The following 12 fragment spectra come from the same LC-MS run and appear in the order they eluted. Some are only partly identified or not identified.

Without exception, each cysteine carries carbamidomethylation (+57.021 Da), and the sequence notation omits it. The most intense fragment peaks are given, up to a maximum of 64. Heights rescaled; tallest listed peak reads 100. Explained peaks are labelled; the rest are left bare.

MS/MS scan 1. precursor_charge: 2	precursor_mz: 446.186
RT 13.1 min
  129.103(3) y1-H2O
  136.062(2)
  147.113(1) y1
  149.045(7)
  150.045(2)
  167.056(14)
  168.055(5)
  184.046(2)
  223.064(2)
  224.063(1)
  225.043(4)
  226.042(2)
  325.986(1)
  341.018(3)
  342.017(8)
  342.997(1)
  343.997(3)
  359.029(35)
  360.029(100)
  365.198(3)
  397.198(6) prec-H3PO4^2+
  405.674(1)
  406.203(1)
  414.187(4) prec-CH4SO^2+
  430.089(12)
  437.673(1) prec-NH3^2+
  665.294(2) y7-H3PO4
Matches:
1) KM[Oxidation]S[Phospho]SSGAK 35%
2) KM[Oxidation]SSS[Phospho]GAK 30%
3) KM[Oxidation]SS[Phospho]SGAK 25%

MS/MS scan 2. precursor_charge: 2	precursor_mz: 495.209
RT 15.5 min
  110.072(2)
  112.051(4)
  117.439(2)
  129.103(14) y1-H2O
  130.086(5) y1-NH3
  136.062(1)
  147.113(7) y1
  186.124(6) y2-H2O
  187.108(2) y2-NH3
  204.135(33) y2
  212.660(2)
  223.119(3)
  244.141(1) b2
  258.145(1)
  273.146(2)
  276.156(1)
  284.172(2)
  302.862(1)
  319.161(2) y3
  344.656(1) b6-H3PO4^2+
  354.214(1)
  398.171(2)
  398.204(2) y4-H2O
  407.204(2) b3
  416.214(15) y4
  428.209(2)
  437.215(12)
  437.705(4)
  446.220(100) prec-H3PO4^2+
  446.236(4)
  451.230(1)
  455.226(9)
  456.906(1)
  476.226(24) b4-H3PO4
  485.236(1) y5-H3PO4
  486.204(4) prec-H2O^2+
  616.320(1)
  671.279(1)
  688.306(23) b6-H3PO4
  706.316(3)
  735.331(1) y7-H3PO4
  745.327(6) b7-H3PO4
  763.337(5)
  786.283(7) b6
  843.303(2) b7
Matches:
1) RSYS[Phospho]PDGK 99%

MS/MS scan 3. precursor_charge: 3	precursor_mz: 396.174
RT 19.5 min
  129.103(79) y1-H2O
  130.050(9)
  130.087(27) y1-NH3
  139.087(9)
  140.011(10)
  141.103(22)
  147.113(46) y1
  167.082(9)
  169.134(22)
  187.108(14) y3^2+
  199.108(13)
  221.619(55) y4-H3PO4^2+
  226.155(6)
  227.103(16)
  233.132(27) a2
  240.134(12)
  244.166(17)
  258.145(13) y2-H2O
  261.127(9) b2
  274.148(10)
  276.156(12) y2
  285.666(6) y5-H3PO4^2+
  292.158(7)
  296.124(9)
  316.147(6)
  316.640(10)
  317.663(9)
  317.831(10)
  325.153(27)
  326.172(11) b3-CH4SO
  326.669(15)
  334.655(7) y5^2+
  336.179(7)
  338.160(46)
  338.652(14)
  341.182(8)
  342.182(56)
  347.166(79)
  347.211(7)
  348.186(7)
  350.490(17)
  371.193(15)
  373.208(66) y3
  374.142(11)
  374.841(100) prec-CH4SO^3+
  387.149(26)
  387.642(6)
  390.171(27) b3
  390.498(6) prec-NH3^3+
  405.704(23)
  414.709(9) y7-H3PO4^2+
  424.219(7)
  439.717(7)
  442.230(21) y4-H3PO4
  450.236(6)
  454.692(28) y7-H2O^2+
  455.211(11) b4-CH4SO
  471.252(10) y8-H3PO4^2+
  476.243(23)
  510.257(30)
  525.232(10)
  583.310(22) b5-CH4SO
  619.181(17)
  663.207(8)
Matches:
1) M[Oxidation]LEEKS[Phospho]PEK 99%

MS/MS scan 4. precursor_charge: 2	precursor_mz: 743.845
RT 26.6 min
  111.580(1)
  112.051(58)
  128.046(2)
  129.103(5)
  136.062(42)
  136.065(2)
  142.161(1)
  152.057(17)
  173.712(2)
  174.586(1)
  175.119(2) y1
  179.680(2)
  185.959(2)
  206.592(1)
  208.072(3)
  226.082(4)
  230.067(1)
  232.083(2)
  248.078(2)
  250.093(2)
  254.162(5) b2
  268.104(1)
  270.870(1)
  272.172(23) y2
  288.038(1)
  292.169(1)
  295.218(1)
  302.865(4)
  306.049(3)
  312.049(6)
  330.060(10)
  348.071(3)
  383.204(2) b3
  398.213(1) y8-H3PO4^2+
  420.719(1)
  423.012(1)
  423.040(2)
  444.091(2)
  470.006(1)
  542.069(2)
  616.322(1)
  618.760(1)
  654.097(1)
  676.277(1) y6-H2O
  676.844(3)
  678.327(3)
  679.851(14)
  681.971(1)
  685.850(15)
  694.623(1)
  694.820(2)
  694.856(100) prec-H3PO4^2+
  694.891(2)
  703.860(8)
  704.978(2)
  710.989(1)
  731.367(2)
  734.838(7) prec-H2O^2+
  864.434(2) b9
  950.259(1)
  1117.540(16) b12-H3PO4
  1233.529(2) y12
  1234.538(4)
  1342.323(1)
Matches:
1) RPEGPGAQAPSS[Phospho]PR 80%
2) RPEGPGAQAPS[Phospho]SPR 10%

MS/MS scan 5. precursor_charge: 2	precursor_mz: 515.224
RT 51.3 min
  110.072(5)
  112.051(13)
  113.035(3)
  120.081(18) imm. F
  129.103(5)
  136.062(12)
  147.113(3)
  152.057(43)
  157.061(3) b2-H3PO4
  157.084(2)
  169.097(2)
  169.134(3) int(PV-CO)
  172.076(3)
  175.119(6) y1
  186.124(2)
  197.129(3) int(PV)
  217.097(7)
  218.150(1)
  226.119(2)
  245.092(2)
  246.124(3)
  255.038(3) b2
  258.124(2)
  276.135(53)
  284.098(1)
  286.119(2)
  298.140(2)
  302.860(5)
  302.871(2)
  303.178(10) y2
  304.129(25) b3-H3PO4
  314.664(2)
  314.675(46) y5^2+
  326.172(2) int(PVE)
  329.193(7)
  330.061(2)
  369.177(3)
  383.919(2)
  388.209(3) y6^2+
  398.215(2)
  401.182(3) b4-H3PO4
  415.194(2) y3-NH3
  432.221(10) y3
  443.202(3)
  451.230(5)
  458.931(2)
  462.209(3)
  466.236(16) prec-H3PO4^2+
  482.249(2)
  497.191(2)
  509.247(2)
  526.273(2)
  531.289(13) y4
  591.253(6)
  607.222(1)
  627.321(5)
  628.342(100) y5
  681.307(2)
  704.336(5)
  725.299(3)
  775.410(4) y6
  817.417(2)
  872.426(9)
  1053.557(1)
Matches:
1) SS[Phospho]FPVEQR 50%
2) S[Phospho]SFPVEQR 50%

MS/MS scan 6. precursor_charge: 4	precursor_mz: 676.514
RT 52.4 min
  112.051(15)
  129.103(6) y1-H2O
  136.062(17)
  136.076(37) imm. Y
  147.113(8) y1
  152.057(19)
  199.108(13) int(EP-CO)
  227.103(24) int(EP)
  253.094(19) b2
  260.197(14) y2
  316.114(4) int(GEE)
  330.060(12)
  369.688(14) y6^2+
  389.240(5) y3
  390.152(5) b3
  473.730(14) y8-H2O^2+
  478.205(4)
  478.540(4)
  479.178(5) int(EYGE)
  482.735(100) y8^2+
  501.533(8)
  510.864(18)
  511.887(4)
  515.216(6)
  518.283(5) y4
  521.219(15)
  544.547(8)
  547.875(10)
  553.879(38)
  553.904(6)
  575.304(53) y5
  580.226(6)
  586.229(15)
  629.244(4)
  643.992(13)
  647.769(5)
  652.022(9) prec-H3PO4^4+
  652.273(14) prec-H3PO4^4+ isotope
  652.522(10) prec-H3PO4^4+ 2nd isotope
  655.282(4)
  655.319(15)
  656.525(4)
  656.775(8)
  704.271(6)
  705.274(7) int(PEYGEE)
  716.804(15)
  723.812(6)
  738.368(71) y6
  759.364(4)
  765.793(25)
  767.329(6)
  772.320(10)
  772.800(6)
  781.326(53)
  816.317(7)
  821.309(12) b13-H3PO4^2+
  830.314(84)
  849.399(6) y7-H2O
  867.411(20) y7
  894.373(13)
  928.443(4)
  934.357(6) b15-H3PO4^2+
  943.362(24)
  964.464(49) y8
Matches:
1) DHHS[Phospho]THYRAS[Phospho]EEEPEYGEEIK 40%
2) DHHS[Phospho]T[Phospho]HYRASEEEPEYGEEIK 20%
3) DHHST[Phospho]HYRAS[Phospho]EEEPEYGEEIK 15%
4) DHHS[Phospho]THY[Phospho]RASEEEPEYGEEIK 10%

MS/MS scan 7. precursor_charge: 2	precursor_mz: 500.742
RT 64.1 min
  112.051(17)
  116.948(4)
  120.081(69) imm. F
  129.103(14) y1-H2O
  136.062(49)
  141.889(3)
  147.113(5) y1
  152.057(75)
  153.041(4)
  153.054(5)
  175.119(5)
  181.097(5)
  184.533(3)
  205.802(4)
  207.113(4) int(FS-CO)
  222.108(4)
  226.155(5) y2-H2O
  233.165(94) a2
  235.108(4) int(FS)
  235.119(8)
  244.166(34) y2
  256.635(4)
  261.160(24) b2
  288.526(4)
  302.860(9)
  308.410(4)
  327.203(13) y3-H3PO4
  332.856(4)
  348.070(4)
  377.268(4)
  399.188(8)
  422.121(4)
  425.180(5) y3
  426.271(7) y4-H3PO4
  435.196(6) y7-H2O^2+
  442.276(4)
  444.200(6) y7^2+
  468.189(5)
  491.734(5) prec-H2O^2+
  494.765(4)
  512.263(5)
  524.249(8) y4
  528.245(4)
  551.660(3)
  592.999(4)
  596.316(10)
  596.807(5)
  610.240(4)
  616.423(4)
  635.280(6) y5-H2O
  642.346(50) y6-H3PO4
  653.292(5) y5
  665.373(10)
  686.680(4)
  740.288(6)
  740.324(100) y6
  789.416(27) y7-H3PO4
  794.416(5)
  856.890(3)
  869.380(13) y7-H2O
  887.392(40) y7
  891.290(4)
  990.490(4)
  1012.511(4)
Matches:
1) IFSEVT[Phospho]PK 99%

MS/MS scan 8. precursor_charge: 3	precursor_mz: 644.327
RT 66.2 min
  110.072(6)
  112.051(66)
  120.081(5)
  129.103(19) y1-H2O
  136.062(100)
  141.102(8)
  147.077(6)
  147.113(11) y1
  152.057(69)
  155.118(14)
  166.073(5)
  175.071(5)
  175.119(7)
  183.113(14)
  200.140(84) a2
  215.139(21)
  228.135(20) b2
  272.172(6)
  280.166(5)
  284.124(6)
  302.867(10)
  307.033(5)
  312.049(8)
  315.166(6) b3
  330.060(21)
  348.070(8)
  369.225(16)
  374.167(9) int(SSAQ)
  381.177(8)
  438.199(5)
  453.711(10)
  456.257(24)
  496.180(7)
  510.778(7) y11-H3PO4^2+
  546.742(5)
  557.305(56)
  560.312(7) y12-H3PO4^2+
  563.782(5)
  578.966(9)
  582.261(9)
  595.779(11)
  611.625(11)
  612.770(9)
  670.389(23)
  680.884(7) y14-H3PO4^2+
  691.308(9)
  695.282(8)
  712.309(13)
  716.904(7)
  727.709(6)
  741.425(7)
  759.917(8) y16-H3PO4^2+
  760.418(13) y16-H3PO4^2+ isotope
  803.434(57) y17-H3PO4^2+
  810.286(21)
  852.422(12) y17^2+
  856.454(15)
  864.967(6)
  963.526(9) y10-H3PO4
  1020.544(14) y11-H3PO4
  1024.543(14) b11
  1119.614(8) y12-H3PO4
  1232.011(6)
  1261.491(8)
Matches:
1) NISSAQIVGPGPKPEAS[Phospho]AK 90%

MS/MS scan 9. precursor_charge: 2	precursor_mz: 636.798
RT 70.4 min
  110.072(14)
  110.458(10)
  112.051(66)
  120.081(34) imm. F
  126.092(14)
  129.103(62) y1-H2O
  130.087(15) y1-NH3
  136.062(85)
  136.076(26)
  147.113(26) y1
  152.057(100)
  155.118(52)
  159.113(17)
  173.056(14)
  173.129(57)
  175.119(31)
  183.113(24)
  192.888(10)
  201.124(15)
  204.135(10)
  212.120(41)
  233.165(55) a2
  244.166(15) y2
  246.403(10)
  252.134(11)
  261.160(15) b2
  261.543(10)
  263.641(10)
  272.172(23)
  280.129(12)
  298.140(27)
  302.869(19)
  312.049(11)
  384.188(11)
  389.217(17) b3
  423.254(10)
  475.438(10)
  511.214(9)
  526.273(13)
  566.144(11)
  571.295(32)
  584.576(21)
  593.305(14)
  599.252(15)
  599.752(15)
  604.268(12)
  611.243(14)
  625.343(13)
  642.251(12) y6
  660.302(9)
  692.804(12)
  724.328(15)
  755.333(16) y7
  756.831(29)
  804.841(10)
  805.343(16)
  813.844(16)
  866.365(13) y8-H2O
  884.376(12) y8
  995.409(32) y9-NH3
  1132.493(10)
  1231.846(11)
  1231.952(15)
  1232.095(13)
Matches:
1) FIQELSGSS[Phospho]PK 45%
2) FIQELS[Phospho]GSSPK 30%
3) FIQELSGS[Phospho]SPK 25%

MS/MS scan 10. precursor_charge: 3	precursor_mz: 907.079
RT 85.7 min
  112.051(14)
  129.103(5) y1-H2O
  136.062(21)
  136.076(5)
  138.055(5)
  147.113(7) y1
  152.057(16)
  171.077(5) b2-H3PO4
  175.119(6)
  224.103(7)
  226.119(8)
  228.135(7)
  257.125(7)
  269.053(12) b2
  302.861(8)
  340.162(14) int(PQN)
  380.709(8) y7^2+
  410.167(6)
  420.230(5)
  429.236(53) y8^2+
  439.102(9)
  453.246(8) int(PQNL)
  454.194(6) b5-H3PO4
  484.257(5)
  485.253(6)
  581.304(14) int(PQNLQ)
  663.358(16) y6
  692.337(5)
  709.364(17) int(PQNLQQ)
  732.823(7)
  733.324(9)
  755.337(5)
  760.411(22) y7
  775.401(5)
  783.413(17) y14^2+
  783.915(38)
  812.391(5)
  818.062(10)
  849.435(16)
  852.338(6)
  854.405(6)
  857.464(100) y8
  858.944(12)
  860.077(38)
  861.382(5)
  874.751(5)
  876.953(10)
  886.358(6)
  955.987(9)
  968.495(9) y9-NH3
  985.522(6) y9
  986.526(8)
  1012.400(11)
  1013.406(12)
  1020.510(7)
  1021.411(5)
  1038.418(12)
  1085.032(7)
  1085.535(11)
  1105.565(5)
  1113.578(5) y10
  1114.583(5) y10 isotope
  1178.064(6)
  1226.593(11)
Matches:
1) TS[Phospho]PGEEEGTWPQNLQQPPPPGQHK 75%
2) T[Phospho]SPGEEEGTWPQNLQQPPPPGQHK 10%

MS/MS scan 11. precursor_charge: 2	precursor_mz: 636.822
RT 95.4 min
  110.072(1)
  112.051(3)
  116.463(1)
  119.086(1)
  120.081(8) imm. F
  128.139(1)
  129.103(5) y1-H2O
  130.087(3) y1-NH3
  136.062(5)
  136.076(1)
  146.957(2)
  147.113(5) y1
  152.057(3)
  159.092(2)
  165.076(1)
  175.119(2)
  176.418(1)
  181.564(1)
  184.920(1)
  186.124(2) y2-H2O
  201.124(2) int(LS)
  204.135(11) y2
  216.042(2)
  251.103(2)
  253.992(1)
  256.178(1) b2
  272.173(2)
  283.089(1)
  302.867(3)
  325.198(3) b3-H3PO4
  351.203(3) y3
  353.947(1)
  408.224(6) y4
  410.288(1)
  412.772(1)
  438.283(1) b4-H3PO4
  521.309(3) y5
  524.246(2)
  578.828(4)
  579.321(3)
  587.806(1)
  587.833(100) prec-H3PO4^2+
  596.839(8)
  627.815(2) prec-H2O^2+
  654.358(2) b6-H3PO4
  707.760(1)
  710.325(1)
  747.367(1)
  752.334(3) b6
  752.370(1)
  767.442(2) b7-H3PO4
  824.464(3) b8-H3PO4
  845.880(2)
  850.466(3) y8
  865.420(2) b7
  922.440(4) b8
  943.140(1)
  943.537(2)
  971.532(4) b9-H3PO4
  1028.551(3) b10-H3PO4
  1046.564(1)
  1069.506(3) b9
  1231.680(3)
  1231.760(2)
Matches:
1) RVS[Phospho]LSEIGFGK 98%

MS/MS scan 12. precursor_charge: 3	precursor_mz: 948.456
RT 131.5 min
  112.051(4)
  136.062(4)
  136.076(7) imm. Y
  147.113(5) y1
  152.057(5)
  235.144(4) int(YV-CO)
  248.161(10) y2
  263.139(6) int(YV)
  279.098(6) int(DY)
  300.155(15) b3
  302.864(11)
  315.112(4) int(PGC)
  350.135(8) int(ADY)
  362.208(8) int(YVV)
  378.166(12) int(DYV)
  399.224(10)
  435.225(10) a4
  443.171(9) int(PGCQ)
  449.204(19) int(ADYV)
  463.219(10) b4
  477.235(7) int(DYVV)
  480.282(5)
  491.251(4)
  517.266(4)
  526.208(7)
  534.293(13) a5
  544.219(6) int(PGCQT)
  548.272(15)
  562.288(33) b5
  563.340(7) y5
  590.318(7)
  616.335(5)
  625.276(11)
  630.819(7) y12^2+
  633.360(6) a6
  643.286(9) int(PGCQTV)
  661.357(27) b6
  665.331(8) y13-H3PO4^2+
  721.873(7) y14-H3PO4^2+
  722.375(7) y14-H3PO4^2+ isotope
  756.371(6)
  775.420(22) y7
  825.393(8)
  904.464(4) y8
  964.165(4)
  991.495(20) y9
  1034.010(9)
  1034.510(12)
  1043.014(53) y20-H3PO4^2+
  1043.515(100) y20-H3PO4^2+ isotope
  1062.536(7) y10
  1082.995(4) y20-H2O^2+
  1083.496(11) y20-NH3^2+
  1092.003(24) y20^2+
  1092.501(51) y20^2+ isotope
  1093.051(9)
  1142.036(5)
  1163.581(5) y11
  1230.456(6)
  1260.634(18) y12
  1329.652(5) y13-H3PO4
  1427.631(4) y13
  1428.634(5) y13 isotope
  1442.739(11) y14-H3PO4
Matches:
1) LADYVVPGCQTVLS[Phospho]PTASEPDTTLTK 99%

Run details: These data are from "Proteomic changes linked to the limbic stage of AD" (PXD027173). organism=Homo sapiens. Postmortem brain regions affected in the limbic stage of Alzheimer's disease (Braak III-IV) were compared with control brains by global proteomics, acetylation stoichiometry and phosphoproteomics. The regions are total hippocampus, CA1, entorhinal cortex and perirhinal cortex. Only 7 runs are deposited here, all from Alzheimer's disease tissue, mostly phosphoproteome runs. Cryostat sections lysed in SDS/DTT, alkylated, ethanol precipitated; lysines chemically acetylated with NAS-d3 for global/acetylome, or Fe(III)-IMAC phosphopeptide enrichment; tryptic digestion; nanoLC C18 on Q Exactive HF-X, top20 or top15 DDA. Conditions of this sample: material: brain tissue, entorhinal cortex; clinical group: Alzheimer's disease (Braak stage III-IV); extract: Fe(III)-IMAC phosphopeptide enrichment. Digestion was done with trypsin. Dissociation method: HCD.